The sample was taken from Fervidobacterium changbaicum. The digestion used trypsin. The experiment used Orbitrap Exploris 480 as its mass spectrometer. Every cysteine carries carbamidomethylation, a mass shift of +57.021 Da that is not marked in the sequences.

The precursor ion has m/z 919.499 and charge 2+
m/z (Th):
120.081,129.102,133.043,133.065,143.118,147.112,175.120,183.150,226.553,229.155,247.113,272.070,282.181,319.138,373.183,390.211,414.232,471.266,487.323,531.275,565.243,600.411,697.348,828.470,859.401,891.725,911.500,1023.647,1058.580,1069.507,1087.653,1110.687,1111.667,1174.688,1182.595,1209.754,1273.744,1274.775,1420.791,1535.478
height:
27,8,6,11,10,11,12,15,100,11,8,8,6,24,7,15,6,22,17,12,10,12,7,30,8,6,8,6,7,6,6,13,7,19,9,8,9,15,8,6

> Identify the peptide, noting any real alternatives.
  FGNVM[Oxidation]VSNM[Oxidation]ILLGALVK, near certain

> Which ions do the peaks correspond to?
immonium F at 120.081, y1-H2O at 129.102, y1 at 147.112, y2-NH3 at 229.155, b3 at 319.138, y5 at 487.323, b5 at 565.243, y6 at 600.411, y10 at 1087.653, y11-CH4SO at 1110.687, y11 at 1174.688, y12-CH4SO at 1209.754, y12 at 1273.744, y13 at 1420.791

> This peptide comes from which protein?
Pyruvate oxidoreductase subunit gamma (CBS1_03130, A0ABX5QRW0), residues 128 to 144.

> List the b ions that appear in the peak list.
b3 and b5.

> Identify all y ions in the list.
y1, y5, y6, y10, y11, y12 and y13.